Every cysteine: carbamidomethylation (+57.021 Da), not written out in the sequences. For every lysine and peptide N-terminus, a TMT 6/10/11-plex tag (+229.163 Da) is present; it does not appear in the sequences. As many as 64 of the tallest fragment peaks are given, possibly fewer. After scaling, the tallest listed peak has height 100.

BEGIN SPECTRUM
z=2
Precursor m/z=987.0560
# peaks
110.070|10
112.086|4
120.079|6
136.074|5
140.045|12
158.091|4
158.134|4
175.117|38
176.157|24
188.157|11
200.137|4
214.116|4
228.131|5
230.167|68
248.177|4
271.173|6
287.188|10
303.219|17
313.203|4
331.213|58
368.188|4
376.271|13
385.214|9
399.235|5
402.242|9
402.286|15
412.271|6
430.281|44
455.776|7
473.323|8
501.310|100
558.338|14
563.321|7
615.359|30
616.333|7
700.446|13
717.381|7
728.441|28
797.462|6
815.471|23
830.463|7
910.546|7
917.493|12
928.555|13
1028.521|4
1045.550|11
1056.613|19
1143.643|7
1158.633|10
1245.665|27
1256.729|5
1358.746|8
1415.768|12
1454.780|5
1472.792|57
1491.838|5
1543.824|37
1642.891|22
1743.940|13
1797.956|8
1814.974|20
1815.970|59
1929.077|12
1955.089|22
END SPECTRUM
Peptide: TVAGGISLQSLTDVNIR
Match probability: 99%
Elemental formula: C82[13C]4H150N23[15N]O28 | Monoisotopic mass: 1972.1156 Da | Error: -9.2 ppm | Matched intensity: 75% | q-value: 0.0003 | From protein: Gamma-sarcoglycan (NEMVEDRAFT_v1g246044, A7SLK0) | Residues: 212-228 | Species: Nematostella vectensis | Residues whose order the peaks leave open: A3-G4, N15-I16
Peak annotations: 501.310 (y(4)), 230.167 (cleaved tag), 331.213 (b(1)), 1472.792 (b(13)), 430.281 (b(2)), 175.117 (y(1)), 1543.824 (y(15)), 615.359 (b(5)), 728.441 (b(6)), 1245.665 (y(11)), 815.471 (b(7)), 1642.891 (y(16)), 1056.613 (b(9)), 303.219 (a(1)), 402.286 (a(2)), 558.338 (b(4)), 928.555 (b(8)), 700.446 (a(6)), 917.493 (y(8)), 1415.768 (y(13)), 1045.550 (y(9)), 1158.633 (y(10)), 402.242 (y(3)), 385.214 (y(3)-NH3), 473.323 (a(3)), 1358.746 (y(12)), 1143.643 (b(10)), 717.381 (y(6)), 616.333 (y(5)), 910.546 (b(8)-H2O), 830.463 (y(7)), 271.173 (y(2)-NH3), 797.462 (b(7)-H2O), 412.271 (b(2)-H2O), 1256.729 (b(11)), 1454.780 (b(13)-H2O), 228.131 (int NI), 158.091 (y(1)-NH3), 214.116 (int VN), 200.137 (int NI-CO), 1028.521 (y(9)-NH3), 112.086 (immonium R-NH3)

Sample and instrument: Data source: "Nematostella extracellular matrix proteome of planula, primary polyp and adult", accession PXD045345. Derived from Nematostella vectensis. Sample details: material: decellularized mesoglea (extracellular matrix). Protease: trypsin. Spectrometer: Q Exactive.